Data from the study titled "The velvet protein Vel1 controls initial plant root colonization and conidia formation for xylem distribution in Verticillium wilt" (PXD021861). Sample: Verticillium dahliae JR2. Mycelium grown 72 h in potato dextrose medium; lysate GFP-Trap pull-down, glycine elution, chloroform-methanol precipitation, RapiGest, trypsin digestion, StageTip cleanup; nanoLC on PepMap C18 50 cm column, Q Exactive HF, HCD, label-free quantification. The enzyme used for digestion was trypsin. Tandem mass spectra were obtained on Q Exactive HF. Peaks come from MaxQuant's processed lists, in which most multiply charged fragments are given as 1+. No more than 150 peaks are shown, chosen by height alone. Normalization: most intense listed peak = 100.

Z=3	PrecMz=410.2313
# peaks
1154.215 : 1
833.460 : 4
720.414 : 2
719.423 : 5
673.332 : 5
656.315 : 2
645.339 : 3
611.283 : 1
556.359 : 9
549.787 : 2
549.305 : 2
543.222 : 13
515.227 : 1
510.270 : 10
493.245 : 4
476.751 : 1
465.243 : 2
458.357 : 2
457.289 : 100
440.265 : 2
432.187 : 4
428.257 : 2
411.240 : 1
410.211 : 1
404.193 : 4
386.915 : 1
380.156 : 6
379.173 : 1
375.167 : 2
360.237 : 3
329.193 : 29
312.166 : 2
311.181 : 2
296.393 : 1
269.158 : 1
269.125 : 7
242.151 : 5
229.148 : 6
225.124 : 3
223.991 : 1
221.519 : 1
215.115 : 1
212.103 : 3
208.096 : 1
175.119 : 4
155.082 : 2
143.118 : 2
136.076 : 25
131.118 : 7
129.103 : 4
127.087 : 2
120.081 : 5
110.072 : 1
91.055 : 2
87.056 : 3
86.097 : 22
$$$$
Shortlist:
1. IQGPNYVPGRK, confident
Monoisotopic mass: 1227.6724 Da; Backbone bonds with an ion: 6 of 10; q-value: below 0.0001; Protein match: Elongation factor 2 (BJF96_g2398, A0A2J8CTE7); Location: 414-424; Organism: Verticillium dahliae; Neutral mass: 1227.672 Da; Residues the ladder does not order: I1-Q2, G3-P4, G9-K11
Fragment annotation:
imm. L/I	86.10
imm. N	87.06
internal GP-CO	127.09
y1-H2O	129.10
imm. Y	136.08
internal GP	155.08
internal PN	212.10
b2-NH3	225.12
y4(2+)	229.15
b2	242.15
internal GPN	269.13
internal PGR	311.18
y3	360.24
internal PNY	375.17
internal GPNY	432.19
y4-NH3	440.27
y4	457.29
b5-NH3	493.25
b5	510.27
y10-NH3(2+)	549.79
y5	556.36
a6	645.34
b6	673.33
y6	719.42
y7	833.46